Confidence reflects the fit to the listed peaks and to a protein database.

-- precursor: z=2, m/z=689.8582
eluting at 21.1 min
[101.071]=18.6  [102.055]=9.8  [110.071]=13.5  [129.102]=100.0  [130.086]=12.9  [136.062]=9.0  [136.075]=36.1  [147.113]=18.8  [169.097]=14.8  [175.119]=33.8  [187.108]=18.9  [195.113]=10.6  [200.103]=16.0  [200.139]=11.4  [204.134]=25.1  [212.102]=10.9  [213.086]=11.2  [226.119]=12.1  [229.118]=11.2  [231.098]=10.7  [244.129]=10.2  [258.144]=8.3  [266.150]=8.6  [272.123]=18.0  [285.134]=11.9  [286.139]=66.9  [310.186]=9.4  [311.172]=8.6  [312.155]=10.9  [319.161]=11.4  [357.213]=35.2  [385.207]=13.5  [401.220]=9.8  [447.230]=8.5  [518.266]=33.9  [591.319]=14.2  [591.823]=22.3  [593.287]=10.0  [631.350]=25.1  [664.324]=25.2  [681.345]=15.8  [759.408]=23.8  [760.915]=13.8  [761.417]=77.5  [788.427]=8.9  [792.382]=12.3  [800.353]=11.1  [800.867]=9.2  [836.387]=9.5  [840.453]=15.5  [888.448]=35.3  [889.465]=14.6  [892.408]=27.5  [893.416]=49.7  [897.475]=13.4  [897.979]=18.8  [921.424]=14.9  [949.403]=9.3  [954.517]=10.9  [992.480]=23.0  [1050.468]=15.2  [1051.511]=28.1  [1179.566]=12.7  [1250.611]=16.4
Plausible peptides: {"KAQYEQIAANSR": "high"}
Elemental formula: C58H95N19O20
Monoisotopic mass: 1377.7001 Da
Explained intensity: 26%
Precursor neutral mass: 1377.702 Da
Specificity: one end was not made by the enzyme
Peaks accounted for: 101.071 = Q immonium; 102.055 = E immonium; 136.075 = Y immonium; 175.119 = y1; 200.139 = b2; 310.186 = b3-H2O; 311.172 = b3-NH3; 447.230 = y4; 518.266 = y5; 631.350 = y6; 681.345 = precursor-NH3²⁺; 759.408 = y7; 888.448 = y8; 1051.511 = y9; 1179.566 = y10; 1250.611 = y11

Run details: Taxon: Sparus aurata. Sample details: material: skin mucus; treatment: hypoxia. Cleavage enzyme: trypsin. MS/MS acquired on Q Exactive.